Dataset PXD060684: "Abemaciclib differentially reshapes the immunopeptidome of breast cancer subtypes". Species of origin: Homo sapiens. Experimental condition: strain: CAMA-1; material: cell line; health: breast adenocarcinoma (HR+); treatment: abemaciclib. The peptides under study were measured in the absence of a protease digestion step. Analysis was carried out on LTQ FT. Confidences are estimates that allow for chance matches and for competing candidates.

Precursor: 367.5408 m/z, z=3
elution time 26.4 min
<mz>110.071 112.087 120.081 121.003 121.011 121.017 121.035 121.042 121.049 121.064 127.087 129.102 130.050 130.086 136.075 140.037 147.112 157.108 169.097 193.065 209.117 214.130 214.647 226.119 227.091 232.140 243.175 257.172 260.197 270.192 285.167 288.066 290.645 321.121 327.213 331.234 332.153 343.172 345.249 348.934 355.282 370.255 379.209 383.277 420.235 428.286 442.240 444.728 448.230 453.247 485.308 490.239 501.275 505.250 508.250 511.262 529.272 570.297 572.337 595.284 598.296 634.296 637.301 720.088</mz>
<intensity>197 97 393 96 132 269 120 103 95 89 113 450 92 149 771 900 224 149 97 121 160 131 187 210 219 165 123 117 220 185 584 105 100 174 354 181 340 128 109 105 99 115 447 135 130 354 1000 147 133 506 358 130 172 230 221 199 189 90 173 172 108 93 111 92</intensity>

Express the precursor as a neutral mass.
From (m/z − 1.00728) × 3 we get 1099.601 Da.

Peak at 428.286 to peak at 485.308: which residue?
They sit 57.022 apart, and that matches glycine (G) (residue mass 57.021).

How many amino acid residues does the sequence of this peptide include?
Residue count: 11.

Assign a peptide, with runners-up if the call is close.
{"RLGDSSGPALK": "almost certain"}

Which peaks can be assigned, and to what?
imm R-NH3	112.087
b2-NH3++	127.087
y1-H2O	129.102
y1-NH3	130.086
y1	147.112
y4++	214.647
int GPA	226.119
y2	260.197
b2	270.192
b3	327.213
y3	331.234
y4	428.286
b4	442.240
y5	485.308
a5	501.275
b5-H2O	511.262
b5	529.272
y6	572.337
b6-H2O	598.296
Further peaks fit a co-eluting peptide: RQYGSEGRF (3+, m/z 367.18): b2 285.167, y3 379.209, b3 448.230, b4 505.250, y4 508.250, y5 595.284